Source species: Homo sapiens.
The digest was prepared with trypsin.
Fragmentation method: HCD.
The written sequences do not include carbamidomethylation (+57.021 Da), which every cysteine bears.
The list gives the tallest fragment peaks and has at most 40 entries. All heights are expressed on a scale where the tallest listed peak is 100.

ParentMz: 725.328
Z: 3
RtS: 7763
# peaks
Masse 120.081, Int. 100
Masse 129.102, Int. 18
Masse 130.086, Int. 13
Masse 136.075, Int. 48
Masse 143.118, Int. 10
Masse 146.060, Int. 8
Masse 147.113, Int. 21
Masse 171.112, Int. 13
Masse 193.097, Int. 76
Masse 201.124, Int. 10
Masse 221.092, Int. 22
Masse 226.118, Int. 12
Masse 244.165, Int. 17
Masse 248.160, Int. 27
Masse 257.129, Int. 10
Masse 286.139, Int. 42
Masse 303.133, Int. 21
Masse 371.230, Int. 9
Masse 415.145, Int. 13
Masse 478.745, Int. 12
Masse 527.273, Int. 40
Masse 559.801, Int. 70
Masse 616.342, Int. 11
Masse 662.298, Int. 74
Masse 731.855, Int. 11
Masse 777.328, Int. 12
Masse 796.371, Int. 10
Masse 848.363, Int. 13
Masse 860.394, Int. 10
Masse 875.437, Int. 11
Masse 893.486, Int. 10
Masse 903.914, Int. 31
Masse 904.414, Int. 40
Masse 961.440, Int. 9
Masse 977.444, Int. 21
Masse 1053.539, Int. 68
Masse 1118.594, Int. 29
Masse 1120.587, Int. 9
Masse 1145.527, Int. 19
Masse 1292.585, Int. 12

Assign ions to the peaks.
147.113 → y(1) +K
248.160 → y(2) +T
662.298 → y(6)
777.328 → y(7) +D
848.363 → y(8) +A
961.440 → y(9) +L
860.394 → y(15)++
903.914 → y(16)++ +S
977.444 → y(17)++ +F
221.092 → b(2) +GY
129.102 → y(1)-H2O
130.086 → y(1)-NH3
796.371 → b(14)-H2O++
193.097 → a(2)
415.145 → int(DPSD)
120.081 → F immonium
136.075 → Y immonium
904.414 → y(16)++ isotope

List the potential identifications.
GYFSEEMNRVLADPSDDTK
Confidence: confident

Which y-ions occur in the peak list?
y1, y2, y6, y7, y8, y9, y15, y16 and y17.